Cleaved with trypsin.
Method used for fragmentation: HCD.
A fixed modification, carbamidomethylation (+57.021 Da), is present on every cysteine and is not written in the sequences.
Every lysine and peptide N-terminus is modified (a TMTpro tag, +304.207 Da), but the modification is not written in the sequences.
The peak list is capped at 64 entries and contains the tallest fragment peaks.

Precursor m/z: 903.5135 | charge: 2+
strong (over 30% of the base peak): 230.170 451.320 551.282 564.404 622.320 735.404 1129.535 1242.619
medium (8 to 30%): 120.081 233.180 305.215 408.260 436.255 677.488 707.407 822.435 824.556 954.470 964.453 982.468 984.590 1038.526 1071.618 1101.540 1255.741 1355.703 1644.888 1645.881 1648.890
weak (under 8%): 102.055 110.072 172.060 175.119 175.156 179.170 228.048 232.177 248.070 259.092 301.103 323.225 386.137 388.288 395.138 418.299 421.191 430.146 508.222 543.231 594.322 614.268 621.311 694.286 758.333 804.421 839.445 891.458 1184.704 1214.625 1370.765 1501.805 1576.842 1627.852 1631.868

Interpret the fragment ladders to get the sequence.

At charge 2+, a precursor m/z of 903.5135 gives a neutral mass of 1805.012 Da.

The y-ion series, read from the C-terminus, with a start of 19.018 (water plus a proton):
y1 451.320: +432.302 = K(+304.21)
y2 564.404: +113.084 = L/I
y3 677.488: +113.084 = L/I
y4 824.556: +147.068 = F
y5 984.590: +160.034 = C(+57.02)
y6 1071.618: +87.028 = S
y7 1184.704: +113.086 = L/I
y8 1255.741: +71.037 = A
y9 1370.765: +115.024 = D
From the final y ion to the full peptide (MH+): 435.25 = M with the terminal +304.21

Take a proton (1.007) as the start and read the b series from the N-terminus:
b1 436.255: +435.248 = M with the terminal +304.21
b2 551.282: +115.027 = D
b3 622.320: +71.038 = A
b4 735.404: +113.084 = L/I
b5 822.435: +87.031 = S
b6 982.468: +160.033 = C(+57.02)
b7 1129.535: +147.067 = F
b8 1242.619: +113.084 = L/I
b9 1355.703: +113.084 = L/I
Final b -> MH+ less water: 432.31 = K(+304.21)

The matched peptide is MDALSCFLIK, calculated mass 1805.008 Da. The ladders do not distinguish L from I.

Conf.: 99%
Annotation:
| m/z | ion |
|---|---|
| 120.081 | immonium F |
| 248.070 | int SC |
| 305.215 | intact tag |
| 395.138 | int SCF |
| 408.260 | a1 |
| 421.191 | int CFL |
| 436.255 | b1 |
| 451.320 | y1 |
| 508.222 | int LSCF |
| 551.282 | b2 |
| 564.404 | y2 |
| 594.322 | a3 |
| 622.320 | b3 |
| 677.488 | y3 |
| 707.407 | a4 |
| 735.404 | b4 |
| 804.421 | b5-18 |
| 822.435 | b5 |
| 824.556 | y4 |
| 954.470 | a6 |
| 964.453 | b6-18 |
| 982.468 | b6 |
| 984.590 | y5 |
| 1071.618 | y6 |
| 1101.540 | a7 |
| 1129.535 | b7 |
| 1184.704 | y7 |
| 1214.625 | a8 |
| 1242.619 | b8 |
| 1255.741 | y8 |
| 1355.703 | b9 |
| 1370.765 | y9 |